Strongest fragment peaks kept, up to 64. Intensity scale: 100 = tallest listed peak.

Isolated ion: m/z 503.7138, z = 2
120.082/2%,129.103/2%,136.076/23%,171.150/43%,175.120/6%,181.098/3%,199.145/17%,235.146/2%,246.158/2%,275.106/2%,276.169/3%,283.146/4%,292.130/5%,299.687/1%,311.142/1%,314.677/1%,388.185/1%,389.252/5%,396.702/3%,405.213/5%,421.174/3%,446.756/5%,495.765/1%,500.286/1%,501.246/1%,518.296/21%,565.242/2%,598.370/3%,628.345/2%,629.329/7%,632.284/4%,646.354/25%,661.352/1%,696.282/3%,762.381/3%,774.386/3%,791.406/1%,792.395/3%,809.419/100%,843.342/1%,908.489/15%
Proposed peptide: YFMEGM[+15.9949]GR
Reliability: 80%
Lower-ranked matches: YFM[+15.9949]EGMGR, probability 10%
Localization is not certain.
Organism: Acididesulfobacillus acetoxydans
Neutral mass: 1005.413 Da
Peak assignments for the first candidate:
120.082/2% (immonium F),129.103/2% (?),136.076/23% (immonium Y),171.150/43% (?),175.120/6% (y1),181.098/3% (?),199.145/17% (?),235.146/2% (?),246.158/2% (?),275.106/2% (?),276.169/3% (?),283.146/4% (a2),292.130/5% (?),299.687/1% (?),311.142/1% (b2),314.677/1% (?),388.185/1% (?),389.252/5% (?),396.702/3% (?),405.213/5% (?),421.174/3% (?),446.756/5% (?),495.765/1% (?),500.286/1% (?),501.246/1% (y5-CH4SO),518.296/21% (?),565.242/2% (y5),598.370/3% (?),628.345/2% (?),629.329/7% (?),632.284/4% (y6-CH4SO),646.354/25% (?),661.352/1% (?),696.282/3% (y6),762.381/3% (?),774.386/3% (?),791.406/1% (?),792.395/3% (?),809.419/100% (?),843.342/1% (?),908.489/15% (?)

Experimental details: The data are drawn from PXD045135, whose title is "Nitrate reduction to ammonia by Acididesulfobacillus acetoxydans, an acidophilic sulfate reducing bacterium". organism=Acididesulfobacillus acetoxydans. The sample: strain: DSM 29876; material: cells; medium: anoxic basal medium with glycerol and yeast extract; time: mid-exponential phase; treatment: nitrate as electron acceptor (20 mM nitrate). Protease for the digest: trypsin. Acquisition details: instrument Orbitrap Exploris 480, fragmentation HCD.